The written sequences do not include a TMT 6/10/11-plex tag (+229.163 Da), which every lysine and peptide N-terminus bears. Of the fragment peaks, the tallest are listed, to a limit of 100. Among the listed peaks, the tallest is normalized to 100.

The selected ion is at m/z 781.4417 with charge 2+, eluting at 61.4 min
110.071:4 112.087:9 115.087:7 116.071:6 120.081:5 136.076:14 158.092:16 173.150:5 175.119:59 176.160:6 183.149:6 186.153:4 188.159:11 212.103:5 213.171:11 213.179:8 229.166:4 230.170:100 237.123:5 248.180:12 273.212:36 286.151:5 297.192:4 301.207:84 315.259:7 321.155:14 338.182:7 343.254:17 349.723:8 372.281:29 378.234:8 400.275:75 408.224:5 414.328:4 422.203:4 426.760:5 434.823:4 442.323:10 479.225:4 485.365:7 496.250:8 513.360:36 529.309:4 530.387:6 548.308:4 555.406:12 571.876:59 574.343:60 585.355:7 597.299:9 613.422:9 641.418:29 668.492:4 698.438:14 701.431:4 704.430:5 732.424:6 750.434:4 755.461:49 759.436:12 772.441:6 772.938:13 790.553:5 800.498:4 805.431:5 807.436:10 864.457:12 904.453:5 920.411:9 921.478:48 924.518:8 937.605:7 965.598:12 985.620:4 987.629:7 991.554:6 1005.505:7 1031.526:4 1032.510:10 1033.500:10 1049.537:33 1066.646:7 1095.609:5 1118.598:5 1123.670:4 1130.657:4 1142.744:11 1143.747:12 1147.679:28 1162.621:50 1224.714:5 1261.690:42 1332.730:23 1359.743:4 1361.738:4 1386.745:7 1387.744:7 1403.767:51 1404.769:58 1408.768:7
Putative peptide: AVLQGGPLTGTYR (firm, 99%)
Mods: only the fixed ones; Bonds covered: 11 of 12; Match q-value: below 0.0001; Precursor neutral mass: 1560.869 Da; Residues whose order the peaks leave open: P7-L8
Explained peaks: 112.087: Imm-R-NH3, 136.076: Imm-Y, 158.092: y1-NH3, 175.119: y1, 212.103: internal GGP, 230.170: intact tag, 273.212: a1, 301.207: b1, 321.155: y2-NH3, 338.182: y2, 372.281: a2, 400.275: b2, 422.203: y3-NH3, 479.225: y4-NH3, 485.365: a3, 496.250: y4, 513.360: b3, 597.299: y5, 613.422: a4, 641.418: b4, 698.438: b5, 755.461: b6, 772.441: parent-H2O(2+), 772.938: parent-NH3(2+), 807.436: y7, 864.457: y8, 904.453: y9-NH3, 921.478: y9, 937.605: a8, 965.598: b8, 1031.526: y10-H2O, 1032.510: y10-NH3, 1049.537: y10, 1066.646: b9, 1123.670: b10, 1162.621: y11, 1224.714: b11, 1261.690: y12

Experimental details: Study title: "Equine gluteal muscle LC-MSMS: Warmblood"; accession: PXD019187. In terms of species, the sample is from Equus caballus. Sample details: strain: Warmblood; material: gluteus medius muscle; mixed groups: myofibrillar myopathy and control horses in one TMT10 set; extract: RIPA buffer protein extract, tryptic peptides. Enzyme used for proteolysis: trypsin. MS instrument: Q Exactive HF.